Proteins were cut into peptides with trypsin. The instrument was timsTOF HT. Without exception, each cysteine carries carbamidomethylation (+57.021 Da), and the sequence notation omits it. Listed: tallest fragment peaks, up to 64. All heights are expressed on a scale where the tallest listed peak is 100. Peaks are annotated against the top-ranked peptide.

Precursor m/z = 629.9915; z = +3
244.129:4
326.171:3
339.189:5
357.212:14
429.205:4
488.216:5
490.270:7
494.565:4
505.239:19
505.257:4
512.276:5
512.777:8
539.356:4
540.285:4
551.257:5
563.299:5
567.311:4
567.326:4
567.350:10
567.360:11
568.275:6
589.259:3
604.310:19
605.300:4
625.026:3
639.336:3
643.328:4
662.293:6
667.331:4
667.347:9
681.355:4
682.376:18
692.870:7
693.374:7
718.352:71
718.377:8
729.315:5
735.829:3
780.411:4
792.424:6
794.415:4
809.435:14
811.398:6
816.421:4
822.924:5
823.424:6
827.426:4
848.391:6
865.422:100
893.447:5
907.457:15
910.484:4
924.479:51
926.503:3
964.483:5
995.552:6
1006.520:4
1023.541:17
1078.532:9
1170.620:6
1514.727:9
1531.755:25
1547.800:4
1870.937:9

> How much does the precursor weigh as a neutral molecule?
Computed: 1886.953 Da. Method: (m/z − 1.00728) × 3.

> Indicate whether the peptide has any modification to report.
None to report.

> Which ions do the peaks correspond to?
505.239 = y4 | 604.310 = y5 +V | 718.352 = y6 +N | 865.422 = y7 +F | 964.483 = y8 +V | 1078.532 = y9 +N | 1531.755 = y13 | 822.924 = y14^2 +L | 244.129 = b2 +DK | 357.212 = b3 +L | 567.350 = b5 +PI | 682.376 = b6 +D | 924.479 = b8 +QN | 1023.541 = b9 +V | 512.276 = b9^2 | 1170.620 = b10 +F | 488.216 = y4-NH3 | 848.391 = y7-NH3 | 1514.727 = y13-NH3 | 792.424 = b7-H2O | 907.457 = b8-NH3 | 1006.520 = b9-NH3 | 539.356 = a5 | 995.552 = a9 | 326.171 = int PID | 568.275 = int PIDQN | 823.424 = y14^2 M+1

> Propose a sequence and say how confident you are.
DKLPIDQNVFNVWDGK 0.99

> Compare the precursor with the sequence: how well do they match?
theoretical_mz=629.9915; error=0.0 ppm.

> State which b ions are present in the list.
b2, b3, b5, b6, b8, b9 and b10.